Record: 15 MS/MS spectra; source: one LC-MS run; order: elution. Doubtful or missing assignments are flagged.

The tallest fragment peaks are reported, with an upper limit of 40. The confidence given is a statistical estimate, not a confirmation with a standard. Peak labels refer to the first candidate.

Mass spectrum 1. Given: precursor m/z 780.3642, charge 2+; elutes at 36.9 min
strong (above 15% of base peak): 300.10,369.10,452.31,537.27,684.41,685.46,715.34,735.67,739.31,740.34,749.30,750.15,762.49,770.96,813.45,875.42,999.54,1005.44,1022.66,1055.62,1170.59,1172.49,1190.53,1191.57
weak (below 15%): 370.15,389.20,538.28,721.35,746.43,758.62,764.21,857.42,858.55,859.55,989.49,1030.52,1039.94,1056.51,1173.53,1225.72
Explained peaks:
- 300.10: b3-H2O
- 369.10: y3
- 370.15: y3 isotope
- 389.20: b4
- 537.27: y5
- 538.28: y5 isotope
- 684.41: y6
- 685.46: y6 isotope
- 746.43: b8
- 770.96: precursor-H2O++
- 813.45: y7
- 857.42: b9-H2O
- 875.42: b9
- 1005.44: b10-NH3
- 1055.62: y10
- 1056.51: y10 isotope
- 1170.59: y11
- 1172.49: b12-H2O
- 1190.53: b12
- 1191.57: b12 isotope
Likeliest peptide: TTDADGNAEFPAPPR as its M+1 isotope (probable)
Modified residues: none
Elemental formula: C66H99N19O25
Backbone bonds with an ion: 6 of 14
Protein match: Alpha-amylase (HDF16_004509, A0A7W8E706)
Residues whose order the peaks leave open: T1-A4, G6-A8, P11-A12, P13-R15

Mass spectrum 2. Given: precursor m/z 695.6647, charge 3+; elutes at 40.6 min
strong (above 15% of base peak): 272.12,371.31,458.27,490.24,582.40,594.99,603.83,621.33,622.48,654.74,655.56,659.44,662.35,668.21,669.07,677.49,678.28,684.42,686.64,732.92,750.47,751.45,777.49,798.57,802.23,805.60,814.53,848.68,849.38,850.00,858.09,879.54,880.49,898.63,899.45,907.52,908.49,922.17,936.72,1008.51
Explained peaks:
- 272.12: y2
- 371.31: y3
- 458.27: y4
- 490.24: b4
- 594.99: b11-H2O++
- 603.83: b11++
- 621.33: y5
- 622.48: y5 isotope
- 654.74: y11++
- 659.44: b12-H2O++
- 662.35: b6
- 668.21: b12++
- 732.92: b13++
- 750.47: y6
- 751.45: y6 isotope
- 777.49: b7
- 798.57: y14++
- 805.60: b14-H2O++
- 814.53: b14++
- 858.09: b15++
- 879.54: y7
- 898.63: b16-H2O++
- 907.52: b16++
- 1008.51: y8
Likeliest peptide: KVYVTADN(+0.98)GQEEEYSVPR (likely); else KVYVTADNGQ(+0.98)EEEYSVPR (unlikely)

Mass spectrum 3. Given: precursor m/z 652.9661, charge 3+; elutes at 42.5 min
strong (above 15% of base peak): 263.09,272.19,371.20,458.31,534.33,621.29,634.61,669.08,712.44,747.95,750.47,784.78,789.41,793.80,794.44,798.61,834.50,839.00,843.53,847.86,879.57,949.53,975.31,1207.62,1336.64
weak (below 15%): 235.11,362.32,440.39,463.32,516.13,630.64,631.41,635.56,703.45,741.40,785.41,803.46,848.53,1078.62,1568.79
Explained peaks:
- 235.11: a2
- 263.09: b2
- 272.19: y2
- 362.32: b3
- 371.20: y3
- 440.39: y7++ or y4-H2O
- 458.31: y4
- 463.32: b4
- 534.33: b5
- 621.29: y5
- 631.41: b6-H2O
- 669.08: b12++
- 703.45: y12-H2O++
- 712.44: y12++
- 741.40: b13-H2O++
- 747.95: y13++
- 750.47: y6 or b13++
- 784.78: b14-H2O++
- 789.41: y14-H2O++
- 793.80: b14++
- 798.61: y14++
- 803.46: b8-H2O
- 834.50: b15-H2O++
- 839.00: y15-H2O++
- 843.53: b15++
- 847.86: y15++
- 879.57: y7
- 949.53: b9
- 1078.62: b10
- 1207.62: b11
- 1336.64: b12
Likeliest peptide: VYVTADN(+0.98)GQEEEYSVPR (likely); else VYVTADNGQ(+0.98)EEEYSVPR (unlikely)

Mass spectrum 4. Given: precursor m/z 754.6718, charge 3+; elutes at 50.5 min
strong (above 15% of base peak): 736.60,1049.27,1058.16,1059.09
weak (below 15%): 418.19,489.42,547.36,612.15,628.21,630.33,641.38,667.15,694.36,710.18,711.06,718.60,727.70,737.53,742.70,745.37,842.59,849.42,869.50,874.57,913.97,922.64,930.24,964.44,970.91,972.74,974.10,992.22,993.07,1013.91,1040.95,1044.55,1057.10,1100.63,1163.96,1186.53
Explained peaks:
- 418.19: y4
- 547.36: y5
- 630.33: b6
- 694.36: y6
- 742.70: y13-H2O++
- 992.22: b18-H2O++
- 1049.27: b19-H2O++
- 1058.16: b19++
- 1186.53: y10
Likeliest peptide: QAPAFDEQSTSEEM(+15.99)FETGIK as its M+1 isotope (probable)
Modified residues: oxidation on M14
Elemental formula: C96H145N23O38S
Backbone bonds with an ion: 6 of 19
Residues whose order the peaks leave open: Q1-D6, E7-T10, S11-M14, T17-I19

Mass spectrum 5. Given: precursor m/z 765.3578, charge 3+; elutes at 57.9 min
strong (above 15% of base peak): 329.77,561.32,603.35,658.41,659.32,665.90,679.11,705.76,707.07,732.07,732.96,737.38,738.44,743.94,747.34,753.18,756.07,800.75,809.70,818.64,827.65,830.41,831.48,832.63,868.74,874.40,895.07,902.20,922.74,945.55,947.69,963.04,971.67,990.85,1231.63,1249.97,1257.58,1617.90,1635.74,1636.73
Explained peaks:
- 329.77: y6++
- 561.32: y5
- 658.41: y6
- 665.90: b13-H2O++
- 818.64: b16++
- 830.41: y8
- 895.07: y18-H2O++
- 945.55: y9
- 1231.63: b12-H2O
- 1635.74: b16
- 1636.73: b16 isotope
Likeliest peptide: YPIIDGQGNFGSVDGDPPAAM(+15.99)R as its M+1 isotope (probable)
Modified residues: oxidation on M21
Elemental formula: C99H149N27O34S
Backbone bonds with an ion: 4 of 21
Protein match: DNA gyrase subunit A (gyrA, A0A7W7ZEH7)
Residues whose order the peaks leave open: Y1-V13, G15-D16, P18-R22

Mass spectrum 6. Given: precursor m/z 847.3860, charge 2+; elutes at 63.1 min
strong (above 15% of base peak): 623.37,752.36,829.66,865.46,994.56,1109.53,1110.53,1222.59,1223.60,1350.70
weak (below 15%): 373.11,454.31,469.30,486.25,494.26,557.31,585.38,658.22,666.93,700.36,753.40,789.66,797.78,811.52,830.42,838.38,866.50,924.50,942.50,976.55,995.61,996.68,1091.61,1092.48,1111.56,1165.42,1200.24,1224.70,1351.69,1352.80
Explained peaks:
- 454.31: b4-H2O
- 494.26: y4
- 557.31: a5
- 585.38: b5
- 623.37: y5
- 666.93: y11-H2O++
- 700.36: b6
- 752.36: y6
- 753.40: y6 isotope
- 797.78: y13++
- 811.52: b7-H2O
- 838.38: precursor-H2O++
- 865.46: y7
- 866.50: y7 isotope
- 924.50: b8-H2O
- 942.50: b8
- 976.55: y8-H2O
- 994.56: y8
- 995.61: y8 isotope
- 1091.61: y9-H2O
- 1092.48: y9-NH3
- 1109.53: y9
- 1110.53: y9 isotope
- 1222.59: y10
- 1223.60: y10 isotope
- 1350.70: y11
- 1351.69: y11 isotope
Likeliest peptide: VN(+0.98)EQIDEIEEMTSR (possible); else VNEQ(+0.98)IDEIEEMTSR (unlikely)

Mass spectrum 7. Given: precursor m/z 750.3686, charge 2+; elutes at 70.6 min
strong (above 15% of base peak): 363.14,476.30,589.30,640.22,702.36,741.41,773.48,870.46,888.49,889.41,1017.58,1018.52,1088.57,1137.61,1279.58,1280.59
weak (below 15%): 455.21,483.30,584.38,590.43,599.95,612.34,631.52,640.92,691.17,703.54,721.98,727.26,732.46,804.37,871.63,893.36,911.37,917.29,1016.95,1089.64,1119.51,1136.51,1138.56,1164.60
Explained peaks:
- 363.14: y3
- 455.21: a4
- 476.30: y4
- 483.30: b4
- 589.30: y5
- 590.43: y5 isotope
- 612.34: b5
- 631.52: y11-H2O++
- 640.22: y11++
- 702.36: y6
- 703.54: y6 isotope
- 721.98: y12++
- 727.26: b6
- 741.41: precursor-H2O++
- 773.48: y7
- 870.46: y8-H2O
- 871.63: y8-H2O isotope
- 888.49: y8
- 889.41: y8 isotope
- 893.36: b8-H2O
- 911.37: b8
- 1017.58: y9
- 1018.52: y9 isotope
- 1119.51: b10-H2O
- 1137.61: b10
- 1138.56: b10 isotope
- 1164.60: y10
- 1279.58: y11
- 1280.59: y11 isotope
Likeliest peptide: GYN(+0.98)FEDAILISEK (confident)
Modified residues: deamidation on N3
Elemental formula: C68H102N14O24
Backbone bonds with an ion: 10 of 12
Residues whose order the peaks leave open: S11-K13

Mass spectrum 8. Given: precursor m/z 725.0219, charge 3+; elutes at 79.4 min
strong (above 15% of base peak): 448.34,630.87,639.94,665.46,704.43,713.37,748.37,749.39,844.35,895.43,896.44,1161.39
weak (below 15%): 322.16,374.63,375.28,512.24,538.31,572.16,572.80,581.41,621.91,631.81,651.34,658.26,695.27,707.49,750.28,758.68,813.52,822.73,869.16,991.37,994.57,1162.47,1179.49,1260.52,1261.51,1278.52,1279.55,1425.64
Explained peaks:
- 322.16: y2
- 374.63: y6++
- 448.34: y7++
- 512.24: b5-H2O
- 538.31: y4
- 581.41: b11-H2O++
- 630.87: b12-H2O++
- 639.94: b12++
- 651.34: y5
- 658.26: b6
- 665.46: y11++
- 704.43: b13-H2O++
- 713.37: b13++
- 748.37: y6
- 749.39: y6 isotope
- 758.68: y13++
- 813.52: y14-H2O++
- 822.73: y14++
- 844.35: b8
- 869.16: b16++
- 895.43: y7
- 896.44: y7 isotope
- 991.37: b9
- 994.57: y8
- 1161.39: b11-H2O
- 1179.49: b11
- 1260.52: b12-H2O
- 1278.52: b12
- 1279.55: b12 isotope
- 1425.64: b13
Likeliest peptide: EDN(+0.98)GLQSVFTSVFPITDFR (probable); else EDNGLQ(+0.98)SVFTSVFPITDFR (unlikely)
Modified residues: deamidation on N3
Elemental formula: C98H145N23O33
Backbone bonds with an ion: 11 of 18
Protein match: DNA-directed RNA polymerase subunit beta (rpoB, A0A4Q0T5U3)
Residues whose order the peaks leave open: E1-L5, S7-V8, T10-S11, F18-R19

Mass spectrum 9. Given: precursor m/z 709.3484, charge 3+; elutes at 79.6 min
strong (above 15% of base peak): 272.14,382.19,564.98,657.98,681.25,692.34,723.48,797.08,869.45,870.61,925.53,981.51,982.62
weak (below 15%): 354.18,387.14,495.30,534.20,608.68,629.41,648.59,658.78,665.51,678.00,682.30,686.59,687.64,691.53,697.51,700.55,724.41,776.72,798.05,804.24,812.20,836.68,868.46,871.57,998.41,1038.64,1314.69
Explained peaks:
- 272.14: y2
- 387.14: y3
- 534.20: y4
- 564.98: b11++
- 629.41: b12++
- 657.98: b13++
- 665.51: y11++
- 681.25: y5
- 682.30: y5 isotope
- 723.48: b14++
- 797.08: b15++
- 812.20: y6
- 868.46: b9
- 869.45: y7
- 870.61: b16++
- 981.51: b10
- 982.62: b10 isotope
- 998.41: y8
- 1314.69: b13
Likeliest peptide: PPTLDTATALFEGMFFDPR (confident)
Modified residues: none
Elemental formula: C98H144N22O29S
Backbone bonds with an ion: 10 of 18
Protein match: DNA-directed RNA polymerase subunit beta (rpoB, A0A4Q0T5U3)
Cleavage: one end was not made by the enzyme
Residues whose order the peaks leave open: P1-T8, P18-R19

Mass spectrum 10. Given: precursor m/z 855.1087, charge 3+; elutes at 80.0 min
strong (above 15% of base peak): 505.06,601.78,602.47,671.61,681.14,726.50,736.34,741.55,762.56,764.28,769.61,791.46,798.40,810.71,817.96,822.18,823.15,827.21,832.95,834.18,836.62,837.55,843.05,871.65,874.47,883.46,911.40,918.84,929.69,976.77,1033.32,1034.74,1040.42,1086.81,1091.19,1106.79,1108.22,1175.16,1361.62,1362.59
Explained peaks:
- 505.06: y10++
- 601.78: y12++
- 681.14: y14++ or b12++
- 762.56: y15++
- 769.61: b14-H2O++
- 798.40: b7
- 817.96: y16-H2O++
- 827.21: y16++
- 871.65: y9
- 874.47: y17-H2O++
- 883.46: y17++ or a8
- 911.40: b8
- 918.84: y18++
- 976.77: y19++
- 1033.32: y20++
- 1040.42: b9
- 1106.79: y21++
- 1361.62: b12
- 1362.59: b12 isotope
Likeliest peptide: FGFFLDALEYGTPPHGGIALGIDR (possible); else FGFFLDALEYGTPPHGGIALGLDR (possible)

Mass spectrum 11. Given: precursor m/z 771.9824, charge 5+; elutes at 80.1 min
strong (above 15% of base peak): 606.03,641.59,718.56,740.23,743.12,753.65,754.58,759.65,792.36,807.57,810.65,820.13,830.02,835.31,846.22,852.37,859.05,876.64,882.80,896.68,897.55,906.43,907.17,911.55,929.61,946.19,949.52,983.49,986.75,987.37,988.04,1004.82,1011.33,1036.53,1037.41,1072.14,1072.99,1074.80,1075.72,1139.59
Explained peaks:
- 718.56: y11++
- 759.65: y19+++
- 810.65: y13++
- 835.31: y21+++
- 859.05: y22+++
- 882.80: y23+++
- 896.68: y15++
- 906.43: y24+++
- 946.19: y16++
- 1074.80: y18++
- 1139.59: b10
Likeliest peptide: NVQLSPELEEAAAQVQQEVTAAIEAEERELEQM(+15.99)R as its M+1 isotope (likely)

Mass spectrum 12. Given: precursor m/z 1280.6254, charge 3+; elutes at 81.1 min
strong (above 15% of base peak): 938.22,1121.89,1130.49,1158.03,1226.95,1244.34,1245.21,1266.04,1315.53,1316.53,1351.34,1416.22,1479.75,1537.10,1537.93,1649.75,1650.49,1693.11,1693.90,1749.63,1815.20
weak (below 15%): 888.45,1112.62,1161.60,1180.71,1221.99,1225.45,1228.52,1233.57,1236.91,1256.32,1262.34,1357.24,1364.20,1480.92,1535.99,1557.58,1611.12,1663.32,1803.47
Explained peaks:
- 888.45: y15++
- 938.22: y16++ or y25-H2O+++
- 1180.71: y20++
- 1315.53: y23++
- 1351.34: y24++
- 1537.10: y27++
- 1649.75: y29++
- 1693.11: y30++
- 1749.63: y31++
Likeliest peptide: NVQLSPELEEAAAQVQQ(+0.98)EVTAAIEAEERELEQMR (unlikely); else NVQLSPELEEAAAQ(+0.98)VQQEVTAAIEAEERELEQMR (unlikely); else NVQLSPELEEAAAQVQ(+0.98)QEVTAAIEAEERELEQMR (unlikely); else NVQLSPELEEAAAQVQQEVTAAIEAEERELEQ(+0.98)MR (unlikely)

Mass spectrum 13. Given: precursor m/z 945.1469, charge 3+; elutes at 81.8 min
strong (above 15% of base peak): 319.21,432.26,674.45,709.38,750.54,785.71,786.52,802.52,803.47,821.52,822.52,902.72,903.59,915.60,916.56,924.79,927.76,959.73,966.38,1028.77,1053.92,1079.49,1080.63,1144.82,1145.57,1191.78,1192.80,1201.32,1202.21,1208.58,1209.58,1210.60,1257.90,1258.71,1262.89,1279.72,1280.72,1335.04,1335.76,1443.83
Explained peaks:
- 319.21: y3
- 432.26: y4
- 674.45: y6
- 709.38: b6
- 750.54: b13++
- 785.71: b14++
- 802.52: y7
- 803.47: y7 isotope
- 821.52: b15++
- 902.72: b16++
- 915.60: y8
- 916.56: y8 isotope
- 959.73: b17++
- 966.38: b8
- 1028.77: y9
- 1079.49: b9
- 1080.63: b9 isotope
- 1144.82: b20++
- 1191.78: y10
- 1192.80: y10 isotope
- 1201.32: b21++
- 1208.58: b10
- 1257.90: b22++
- 1262.89: y11
- 1279.72: b11
- 1280.72: b11 isotope
Likeliest peptide: FGEM(+15.99)EVWALEAYGAAYILQELLTAK as its M+1 isotope (confident)
Modified residues: oxidation on M4
Elemental formula: C132H198N28O39S
Backbone bonds with an ion: 15 of 24
Residues whose order the peaks leave open: F1-V6, W7-A8, Y12-G13, T23-K25

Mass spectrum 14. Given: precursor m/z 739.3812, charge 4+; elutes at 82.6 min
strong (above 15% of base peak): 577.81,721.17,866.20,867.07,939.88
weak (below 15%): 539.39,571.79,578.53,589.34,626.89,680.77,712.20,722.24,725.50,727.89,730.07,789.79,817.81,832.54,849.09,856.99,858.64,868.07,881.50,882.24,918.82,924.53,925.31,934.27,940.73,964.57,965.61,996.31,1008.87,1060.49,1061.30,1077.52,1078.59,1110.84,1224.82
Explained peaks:
- 577.81: y16+++
- 589.34: b6
- 626.89: y17+++
- 817.81: y15++ or b16-H2O++
- 866.20: y16++
- 881.50: y24+++
- 924.53: y25+++
- 939.88: y17++ or b18++
- 964.57: b9
- 965.61: b9 isotope
- 996.31: y18++
- 1077.52: y9 or b10
- 1224.82: b11
Likeliest peptide: IAEFGAFVEIFPGTDGLLHVSEIAEHR (probable)
Modified residues: none
Elemental formula: C136H204N34O40
Backbone bonds with an ion: 6 of 26
Residues whose order the peaks leave open: I1-A2, F4-A6, F7-E9, P12-R27

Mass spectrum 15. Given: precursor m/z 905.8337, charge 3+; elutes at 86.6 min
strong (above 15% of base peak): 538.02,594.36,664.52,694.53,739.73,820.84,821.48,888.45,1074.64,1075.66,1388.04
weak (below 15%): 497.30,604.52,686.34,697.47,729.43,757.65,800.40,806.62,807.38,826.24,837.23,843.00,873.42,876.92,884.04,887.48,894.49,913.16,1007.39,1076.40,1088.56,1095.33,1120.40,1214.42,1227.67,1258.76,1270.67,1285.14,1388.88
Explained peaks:
- 538.02: b10++ or y9++
- 664.52: y12++
- 694.53: b13++
- 820.84: y15++ or b16++
- 1074.64: y9 or b10
- 1214.42: b23++
- 1258.76: b12
- 1270.67: b24++
Likeliest peptide: IYEAIVKGEAAIEPGVPESFNVLIR as its M+1 isotope (possible); else IYEAIVKGEAAIEPGVPESFN(+0.98)VLIR (unlikely)

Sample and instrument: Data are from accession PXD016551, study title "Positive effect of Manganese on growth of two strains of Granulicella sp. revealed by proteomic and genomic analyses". Species: Granulicella sp. Cells bead-beaten in TE buffer, cytosolic proteins separated by SDS-PAGE, lanes cut into 10 slices, in-gel trypsin digestion; EASY-nLC II 76 min gradient, LTQ Orbitrap Velos, data-dependent top-20 CID, positive mode. Experimental condition: strain: 5B5; genome: CP046444; material: cells (cytosolic protein extract); time: day 4 of growth; medium: PSYL5 medium. Enzyme: trypsin. Instrument: LTQ Orbitrap Velos, CID. Expect fragment mass errors of up to 0.5 m/z.